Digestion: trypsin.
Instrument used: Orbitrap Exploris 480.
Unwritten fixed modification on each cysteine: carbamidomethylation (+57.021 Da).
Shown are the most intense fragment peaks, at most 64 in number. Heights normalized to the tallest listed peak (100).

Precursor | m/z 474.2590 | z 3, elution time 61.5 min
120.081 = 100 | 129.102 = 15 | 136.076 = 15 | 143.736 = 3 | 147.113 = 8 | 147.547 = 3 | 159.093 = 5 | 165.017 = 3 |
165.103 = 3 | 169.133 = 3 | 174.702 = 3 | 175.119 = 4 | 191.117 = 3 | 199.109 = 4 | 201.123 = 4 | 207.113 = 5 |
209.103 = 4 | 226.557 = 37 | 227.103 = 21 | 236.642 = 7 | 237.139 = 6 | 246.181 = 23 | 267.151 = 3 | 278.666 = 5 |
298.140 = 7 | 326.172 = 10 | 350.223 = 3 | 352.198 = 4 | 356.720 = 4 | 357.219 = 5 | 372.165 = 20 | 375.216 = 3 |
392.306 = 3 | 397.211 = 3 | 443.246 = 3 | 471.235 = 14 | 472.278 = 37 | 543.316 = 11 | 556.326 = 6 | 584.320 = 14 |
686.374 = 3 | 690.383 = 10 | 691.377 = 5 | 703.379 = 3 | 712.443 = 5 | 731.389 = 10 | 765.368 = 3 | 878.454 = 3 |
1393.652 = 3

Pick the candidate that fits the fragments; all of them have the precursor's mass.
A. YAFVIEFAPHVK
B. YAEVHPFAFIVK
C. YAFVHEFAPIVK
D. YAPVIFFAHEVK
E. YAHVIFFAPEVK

(E)
The b and y ions that match come to 2 for A, 2 for B, 2 for C, 3 for D and 11 for E.

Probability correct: 99%
Ion assignments: [(147.113, "y1"), (246.181, "y2"), (472.278, "y4"), (236.642, "y4++"), (543.316, "y5"), (690.383, "y6"), (372.165, "b3"), (471.235, "b4"), (584.320, "b5"), (731.389, "b6"), (878.454, "b7"), (129.102, "y1-H2O"), (357.219, "y3-H2O"), (207.113, "a2"), (556.326, "a5"), (199.109, "int PE-CO"), (209.103, "int AH"), (227.103, "int PE"), (298.140, "int APE"), (326.172, "int PEV"), (397.211, "int APEV"), (120.081, "imm F"), (136.076, "imm Y")]